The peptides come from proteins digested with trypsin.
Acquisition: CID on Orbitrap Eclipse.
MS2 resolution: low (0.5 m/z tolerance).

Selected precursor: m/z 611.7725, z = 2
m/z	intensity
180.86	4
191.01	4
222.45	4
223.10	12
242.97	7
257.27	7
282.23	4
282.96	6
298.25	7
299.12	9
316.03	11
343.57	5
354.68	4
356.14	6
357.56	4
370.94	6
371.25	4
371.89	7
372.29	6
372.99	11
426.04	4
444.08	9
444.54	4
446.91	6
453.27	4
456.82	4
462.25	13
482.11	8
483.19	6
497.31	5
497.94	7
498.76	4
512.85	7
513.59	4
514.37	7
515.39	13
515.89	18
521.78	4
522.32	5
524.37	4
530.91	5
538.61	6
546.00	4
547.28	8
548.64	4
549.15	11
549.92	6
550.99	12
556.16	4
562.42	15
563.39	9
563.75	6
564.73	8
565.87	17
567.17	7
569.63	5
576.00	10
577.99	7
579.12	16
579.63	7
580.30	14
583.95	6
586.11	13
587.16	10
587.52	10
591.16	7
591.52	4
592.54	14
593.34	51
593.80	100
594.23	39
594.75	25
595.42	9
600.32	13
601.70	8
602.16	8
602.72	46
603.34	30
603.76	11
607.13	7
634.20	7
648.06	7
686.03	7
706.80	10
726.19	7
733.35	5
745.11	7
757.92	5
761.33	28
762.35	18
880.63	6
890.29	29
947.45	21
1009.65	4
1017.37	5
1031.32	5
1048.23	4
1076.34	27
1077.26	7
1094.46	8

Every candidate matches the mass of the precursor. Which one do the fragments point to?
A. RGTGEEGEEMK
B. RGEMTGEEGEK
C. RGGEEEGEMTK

B, RGEMTGEEGEK.

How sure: 99%
Fragment annotation: {"y4+": 462.25, "y5+": 591.16, "b7+": 761.33, "b8+": 890.29, "b9+": 947.45, "b10+": 1076.34, "a5+": 547.28, "parent-H2O++": 602.72, "b7+ isotope": 762.35, "b10+ isotope": 1077.26}